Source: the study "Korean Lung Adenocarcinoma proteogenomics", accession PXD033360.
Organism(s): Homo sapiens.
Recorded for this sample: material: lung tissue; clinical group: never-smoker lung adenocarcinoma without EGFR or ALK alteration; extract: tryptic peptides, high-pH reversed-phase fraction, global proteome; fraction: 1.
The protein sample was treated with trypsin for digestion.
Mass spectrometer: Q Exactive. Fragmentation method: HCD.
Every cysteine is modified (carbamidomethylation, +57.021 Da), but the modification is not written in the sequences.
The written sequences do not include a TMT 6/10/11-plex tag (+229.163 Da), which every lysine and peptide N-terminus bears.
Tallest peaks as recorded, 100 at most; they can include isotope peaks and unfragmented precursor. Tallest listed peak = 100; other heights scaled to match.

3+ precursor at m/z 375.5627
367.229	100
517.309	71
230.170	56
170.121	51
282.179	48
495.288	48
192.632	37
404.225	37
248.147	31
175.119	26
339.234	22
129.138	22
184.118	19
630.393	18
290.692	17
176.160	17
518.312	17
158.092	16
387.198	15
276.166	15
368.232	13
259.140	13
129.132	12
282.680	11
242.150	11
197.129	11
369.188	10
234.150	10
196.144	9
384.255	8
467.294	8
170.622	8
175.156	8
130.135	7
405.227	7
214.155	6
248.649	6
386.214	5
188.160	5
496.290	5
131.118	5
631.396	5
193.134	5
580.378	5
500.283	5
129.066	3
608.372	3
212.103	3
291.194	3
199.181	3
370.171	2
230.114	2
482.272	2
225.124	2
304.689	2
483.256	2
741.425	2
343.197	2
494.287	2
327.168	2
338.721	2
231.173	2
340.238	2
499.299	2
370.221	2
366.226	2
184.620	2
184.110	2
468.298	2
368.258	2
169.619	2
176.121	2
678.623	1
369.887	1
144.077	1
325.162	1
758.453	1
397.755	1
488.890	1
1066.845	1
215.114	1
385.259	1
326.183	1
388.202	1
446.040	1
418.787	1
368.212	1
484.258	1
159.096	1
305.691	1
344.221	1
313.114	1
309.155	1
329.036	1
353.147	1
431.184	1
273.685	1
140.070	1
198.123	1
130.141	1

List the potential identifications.
HQILQTR [almost certain, 99%]

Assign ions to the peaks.
367.229: b(1)
517.309: y(4)
230.170: whole tag
495.288: b(2)
404.225: y(3)
248.147: b(2)^2
175.119: y(1)
339.234: a(1)
129.138: tag reporter
184.118: b(1)^2
630.393: y(5)
518.312: y(4)+i
158.092: y(1)-17
387.198: y(3)-17
276.166: y(2)
368.232: b(1)+i
259.140: y(2)-17
129.132: tag reporter
242.150: int. QI
467.294: a(2)
130.135: tag reporter
405.227: y(3)+i
214.155: int. QI-28
248.649: b(2)^2+i
386.214: y(3)-18
496.290: b(2)+i
631.396: y(5)+i
580.378: a(3)
500.283: y(4)-17
608.372: b(3)
212.103: int. QT-18
230.114: int. QT
304.689: b(3)^2
741.425: y(6)-17
343.197: int. LQT
231.173: whole tag+i
340.238: a(1)+i
499.299: y(4)-18
370.221: p-17^3+i
184.620: b(1)^2+i
468.298: a(2)+i
176.121: y(1)+i
369.887: p-17^3
758.453: y(6)
388.202: y(3)-17+i
159.096: y(1)-17+i
130.141: tag reporter

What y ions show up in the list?
y1, y2, y3, y4, y5 and y6.